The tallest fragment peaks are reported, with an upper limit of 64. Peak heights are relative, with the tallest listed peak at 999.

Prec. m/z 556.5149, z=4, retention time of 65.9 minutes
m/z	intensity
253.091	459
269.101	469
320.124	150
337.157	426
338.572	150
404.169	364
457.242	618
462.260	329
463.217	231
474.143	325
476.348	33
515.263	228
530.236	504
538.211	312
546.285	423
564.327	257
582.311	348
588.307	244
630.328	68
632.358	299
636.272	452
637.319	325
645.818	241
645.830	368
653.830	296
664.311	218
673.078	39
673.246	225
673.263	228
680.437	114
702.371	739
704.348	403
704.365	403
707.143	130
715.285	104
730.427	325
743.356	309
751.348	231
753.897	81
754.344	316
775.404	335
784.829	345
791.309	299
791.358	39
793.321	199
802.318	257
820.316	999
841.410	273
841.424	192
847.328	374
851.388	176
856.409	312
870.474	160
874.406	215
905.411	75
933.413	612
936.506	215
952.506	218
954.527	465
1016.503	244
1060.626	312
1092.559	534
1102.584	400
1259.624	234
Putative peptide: HN[Deamidated]SFADFLQAHLHTADLER
Posterior probability: 85%
Could also be: none of these 15%
Formula: C98H143N29O31 | Theoretical neutral mass: 2222.0505 Da | Precursor error: -9.0 ppm | Protein match: E3 ubiquitin-protein ligase RNF213 (RNF213, Q63HN8) | Residues the ladder does not order: H1-N2, S3-D6, Q9-A10, H11-L12, T14-R19
Peak assignments:
m/z 820.316: b(7)
m/z 702.371: y(12)++
m/z 933.413: b(8)
m/z 253.091: b(2)
m/z 546.285: y(9)++
m/z 704.365: y(6)
m/z 645.830: y(11)++
m/z 637.319: y(11)-NH3++
m/z 841.410: y(7)
m/z 802.318: b(7)-H2O
m/z 751.348: b(13)-H2O++
m/z 673.263: b(6)
m/z 936.506: y(8)-H2O
m/z 905.411: a(8)

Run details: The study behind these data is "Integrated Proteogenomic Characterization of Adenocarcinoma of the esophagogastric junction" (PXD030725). The biological material was derived from Homo sapiens. Sample conditions: material: esophagogastric junction tissue. Digestion was done with trypsin. The instrument was autoflex.